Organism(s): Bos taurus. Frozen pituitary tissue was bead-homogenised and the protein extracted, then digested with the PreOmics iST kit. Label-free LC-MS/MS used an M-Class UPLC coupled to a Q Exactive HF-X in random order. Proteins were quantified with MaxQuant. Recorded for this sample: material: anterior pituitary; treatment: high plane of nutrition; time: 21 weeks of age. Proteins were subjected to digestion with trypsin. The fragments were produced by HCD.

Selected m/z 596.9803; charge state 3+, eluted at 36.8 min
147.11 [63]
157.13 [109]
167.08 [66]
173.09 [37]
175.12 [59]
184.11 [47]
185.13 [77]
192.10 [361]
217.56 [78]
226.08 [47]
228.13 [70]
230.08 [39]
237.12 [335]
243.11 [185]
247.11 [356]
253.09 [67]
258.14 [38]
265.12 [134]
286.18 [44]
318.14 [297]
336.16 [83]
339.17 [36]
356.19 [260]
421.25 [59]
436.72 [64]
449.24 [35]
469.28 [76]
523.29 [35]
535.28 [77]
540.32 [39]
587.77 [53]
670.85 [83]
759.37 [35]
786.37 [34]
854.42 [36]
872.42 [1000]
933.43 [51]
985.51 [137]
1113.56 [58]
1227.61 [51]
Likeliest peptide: YTAILNQIP[+15.9949]SHSSSVR - 90%
Modified residues: oxidation on P9
Theoretical neutral mass: 1787.9166 Da
Mass error: +1.4 ppm
Share of listed intensity explained: 77%
Bonds covered: 10 of 15
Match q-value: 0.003
Taxon: Bos taurus
Order not fixed by the main ion series: Y1-T2, S10-H11, S12-V15
Explained peaks:
ion	m/z
y1 +R	175.12
y5	535.28
y7 +SH	759.37
y8 +P[+15.9949]	872.42
y8^2	436.72
y9 +I	985.51
y10 +Q	1113.56
y11 +N	1227.61
y12^2 +L	670.85
b2 +YT	265.12
b3 +A	336.16
b4 +I	449.24
y8-H2O	854.42
b2-H2O	247.11
b3-H2O	318.14
a2	237.12
int(AI-CO)	157.13
int(TA)	173.09
int(AI)	185.13
int(LN)	228.13
int(NQ)	243.11
int(TAI)	286.18
int(LNQ)	356.19
int(ILNQ)	469.28